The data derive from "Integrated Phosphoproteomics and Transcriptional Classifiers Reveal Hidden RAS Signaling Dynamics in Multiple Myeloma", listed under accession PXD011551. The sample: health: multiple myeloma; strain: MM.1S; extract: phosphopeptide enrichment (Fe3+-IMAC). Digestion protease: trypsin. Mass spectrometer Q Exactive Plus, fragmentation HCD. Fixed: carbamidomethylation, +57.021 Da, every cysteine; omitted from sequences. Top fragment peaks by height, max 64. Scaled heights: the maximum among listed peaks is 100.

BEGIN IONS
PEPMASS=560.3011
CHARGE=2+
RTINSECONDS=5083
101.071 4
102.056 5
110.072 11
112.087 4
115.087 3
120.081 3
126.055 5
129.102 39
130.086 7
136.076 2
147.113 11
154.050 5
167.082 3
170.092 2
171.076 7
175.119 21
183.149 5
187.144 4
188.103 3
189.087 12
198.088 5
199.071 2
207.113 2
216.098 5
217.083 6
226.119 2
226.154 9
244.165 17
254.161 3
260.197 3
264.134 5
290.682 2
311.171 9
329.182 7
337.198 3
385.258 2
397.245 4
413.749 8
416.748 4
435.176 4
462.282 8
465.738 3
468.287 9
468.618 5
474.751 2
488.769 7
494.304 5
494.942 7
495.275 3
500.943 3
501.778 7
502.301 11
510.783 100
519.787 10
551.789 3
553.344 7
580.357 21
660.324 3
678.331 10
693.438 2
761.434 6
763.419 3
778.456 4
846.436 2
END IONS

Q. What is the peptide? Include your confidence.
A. QSLIPRT[+79.9663]PK, 99%

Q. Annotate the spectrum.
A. a1 101.071; immonium R-NH3 112.087; y1-H2O 129.102; y1-NH3 130.086; y1 147.113; a2 188.103; b2-H2O 198.088; b2-NH3 199.071; b2 216.098; y2-H2O 226.154; y2 244.165; y5-H3PO4 2+ 290.682; b3-H2O 311.171; b3 329.182; internal PRT[+79.9663] 435.176; precursor-NH3 2+ 551.789; y5-H3PO4 580.357; y5-H2O 660.324; y5 678.331; y6-H3PO4 693.438; b7-H3PO4 778.456

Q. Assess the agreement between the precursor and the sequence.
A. The error is +2.4 ppm relative to the theoretical m/z of 560.2997.

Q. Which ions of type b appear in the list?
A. b2 and b3.